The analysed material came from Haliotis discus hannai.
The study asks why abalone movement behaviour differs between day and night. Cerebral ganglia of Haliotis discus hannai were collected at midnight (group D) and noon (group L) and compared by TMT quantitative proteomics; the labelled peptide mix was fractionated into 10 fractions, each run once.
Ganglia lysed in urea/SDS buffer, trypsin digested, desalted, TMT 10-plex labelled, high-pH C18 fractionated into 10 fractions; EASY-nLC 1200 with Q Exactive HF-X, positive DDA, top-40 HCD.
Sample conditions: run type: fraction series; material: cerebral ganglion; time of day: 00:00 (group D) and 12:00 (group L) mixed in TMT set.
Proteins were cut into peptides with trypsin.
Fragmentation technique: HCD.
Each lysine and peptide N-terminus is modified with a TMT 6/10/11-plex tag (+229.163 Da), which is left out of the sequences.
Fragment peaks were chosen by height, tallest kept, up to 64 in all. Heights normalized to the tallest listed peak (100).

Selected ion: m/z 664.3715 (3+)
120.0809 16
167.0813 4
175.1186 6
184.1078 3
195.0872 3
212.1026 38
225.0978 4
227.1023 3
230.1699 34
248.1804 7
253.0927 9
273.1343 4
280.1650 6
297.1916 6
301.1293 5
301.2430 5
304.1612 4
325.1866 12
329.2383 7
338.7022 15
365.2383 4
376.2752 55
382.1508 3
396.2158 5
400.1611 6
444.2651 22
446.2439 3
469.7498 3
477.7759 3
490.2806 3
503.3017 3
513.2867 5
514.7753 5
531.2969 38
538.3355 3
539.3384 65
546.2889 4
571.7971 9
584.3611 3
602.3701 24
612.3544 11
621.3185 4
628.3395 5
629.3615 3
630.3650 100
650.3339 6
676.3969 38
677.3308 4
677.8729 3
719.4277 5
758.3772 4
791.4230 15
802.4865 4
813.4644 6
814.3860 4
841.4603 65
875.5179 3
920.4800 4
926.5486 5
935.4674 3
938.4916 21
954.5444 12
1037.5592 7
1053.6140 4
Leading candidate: VN(deam)SVPNIVFDHYK
Probability correct: 99%
Also possible: none in contention
Formula: C87[13C]8H145N19[15N]2O25 | Precursor mass error: -0.1 ppm | Share of listed intensity explained: 84% | Cleavages seen: 11 of 12 | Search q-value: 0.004 | Neutral mass: 1990.093 Da | Residues whose order the peaks leave open: P5-N6
Peak assignments: [(376.2752, "y1"), (539.3384, "y2"), (676.3969, "y3"), (338.7022, "y3++"), (791.4230, "y4"), (396.2158, "y4++"), (938.4916, "y5"), (469.7498, "y5++"), (1037.5592, "y6"), (329.2383, "b1"), (444.2651, "b2"), (531.2969, "b3"), (630.3650, "b4"), (841.4603, "b6"), (954.5444, "b7"), (1053.6140, "b8"), (920.4800, "y5-H2O"), (513.2867, "b3-H2O"), (612.3544, "b4-H2O"), (301.2430, "a1"), (503.3017, "a3"), (602.3701, "a4"), (813.4644, "a6"), (926.5486, "a7"), (184.1078, "int. PN-CO"), (212.1026, "int. PN"), (225.0978, "int. DH-CO"), (253.0927, "int. DH"), (273.1343, "int. HY-CO"), (301.1293, "int. HY"), (325.1866, "int. PNI"), (400.1611, "int. FDH"), (120.0809, "immonium F"), (230.1699, "cleaved tag")]